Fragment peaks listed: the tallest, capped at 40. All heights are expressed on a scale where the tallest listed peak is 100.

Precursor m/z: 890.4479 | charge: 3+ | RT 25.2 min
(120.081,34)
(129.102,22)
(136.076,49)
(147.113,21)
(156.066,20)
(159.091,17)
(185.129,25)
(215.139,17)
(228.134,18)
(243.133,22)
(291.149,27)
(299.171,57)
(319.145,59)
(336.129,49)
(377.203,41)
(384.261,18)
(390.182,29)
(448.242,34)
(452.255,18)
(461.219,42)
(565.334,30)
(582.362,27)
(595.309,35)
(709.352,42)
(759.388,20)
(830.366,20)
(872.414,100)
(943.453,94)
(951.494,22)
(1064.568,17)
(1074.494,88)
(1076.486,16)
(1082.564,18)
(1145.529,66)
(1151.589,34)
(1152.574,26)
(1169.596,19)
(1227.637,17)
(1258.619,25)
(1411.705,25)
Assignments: 120.081 immonium F; 129.102 y1-H2O; 136.076 immonium Y; 147.113 y1; 159.091 immonium W; 185.129 b2; 215.139 int. LE-CO; 228.134 int. NI; 243.133 int. LE; 299.171 b3; 377.203 y3; 448.242 y4; 452.255 b5-NH3; 565.334 b6-NH3; 582.362 b6; 595.309 y5; 709.352 y6; 872.414 y7; 943.453 y8; 1074.494 y9; 1082.564 b10; 1145.529 y10; 1151.589 b11-H2O; 1152.574 b11-NH3; 1169.596 b11; 1258.619 y11
Best candidate: LANIGLWENASLELAMAYNFATEK - 0.99
Molecular formula: C121H185N29O37S
Theoretical neutral mass: 2668.3207 Da
Backbone bonds with an ion: 15 of 23
Organism: Vibrio cholerae
Order not shown by the fragments: L1-A2, I4-L6, W7-A10, L12-E13, T22-E23

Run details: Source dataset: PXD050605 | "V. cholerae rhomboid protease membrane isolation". The origin of the sample is Vibrio cholerae O1 biovar El Tor str. N16961. Recorded for this sample: strain: N16961; material: membrane fraction; fraction: gel band 10. Protease for the digest: trypsin. MS/MS acquired on Orbitrap Fusion Lumos.